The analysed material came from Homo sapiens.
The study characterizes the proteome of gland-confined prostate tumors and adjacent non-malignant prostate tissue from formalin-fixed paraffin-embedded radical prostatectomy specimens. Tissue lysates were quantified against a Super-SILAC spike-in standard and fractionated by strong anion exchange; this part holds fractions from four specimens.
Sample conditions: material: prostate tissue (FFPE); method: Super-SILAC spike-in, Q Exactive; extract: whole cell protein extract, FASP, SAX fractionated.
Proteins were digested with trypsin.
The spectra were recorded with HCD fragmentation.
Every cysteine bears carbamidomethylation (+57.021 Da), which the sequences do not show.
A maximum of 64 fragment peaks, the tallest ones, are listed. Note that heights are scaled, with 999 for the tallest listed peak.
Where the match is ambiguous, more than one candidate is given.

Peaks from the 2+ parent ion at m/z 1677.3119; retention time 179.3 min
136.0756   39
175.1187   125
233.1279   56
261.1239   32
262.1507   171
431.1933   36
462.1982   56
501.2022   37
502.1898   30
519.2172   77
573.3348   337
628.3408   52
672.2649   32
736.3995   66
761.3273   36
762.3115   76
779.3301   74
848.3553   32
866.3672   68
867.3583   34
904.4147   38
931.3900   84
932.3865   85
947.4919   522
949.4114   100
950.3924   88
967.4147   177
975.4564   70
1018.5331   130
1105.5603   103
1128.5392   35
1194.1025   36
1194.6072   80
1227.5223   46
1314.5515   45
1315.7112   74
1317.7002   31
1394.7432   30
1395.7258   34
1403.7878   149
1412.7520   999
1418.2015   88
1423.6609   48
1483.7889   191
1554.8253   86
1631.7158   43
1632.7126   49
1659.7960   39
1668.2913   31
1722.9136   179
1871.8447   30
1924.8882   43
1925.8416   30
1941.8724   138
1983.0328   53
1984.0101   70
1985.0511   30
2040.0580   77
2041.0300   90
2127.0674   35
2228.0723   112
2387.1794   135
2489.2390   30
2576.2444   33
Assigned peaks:
136.08 → imm. Y
175.12 → y1
233.13 → internal PY-28
261.12 → internal PY
262.15 → y2
462.20 → internal PYSN
501.20 → b5-18
502.19 → b5-17
519.22 → b5
573.33 → y5
736.40 → y6
761.33 → b7-18
762.31 → b7-17
779.33 → b7
848.36 → b8-18
866.37 → b8
947.49 → y8
949.41 → b9-18
950.39 → b9-17
967.41 → b9
1018.53 → y9
1105.56 → y10
1194.10 → y23^2+
1194.61 → y23^2+ iso1
1227.52 → b11
1314.55 → b12
1315.71 → y12
1394.74 → y13-18
1395.73 → y13-17
1412.75 → y13
1418.20 → y27^2+
1483.79 → y14
1554.83 → y15
1631.72 → b15
1632.71 → b15 iso1
1668.29 → parent-18^2+
1722.91 → y17
1941.87 → b19
1983.03 → y19
2040.06 → y20
2127.07 → y21
2387.18 → y23
Sequences that fit: {"GPYSNPYSTPYSGPYPAAAPPLSAPNYPTISR": "confident"}
PTMs: none
Elemental formula: C155H221N37O47
Bonds covered: 19 of 31
Organism: Homo sapiens
Neutral mass: 3352.609 Da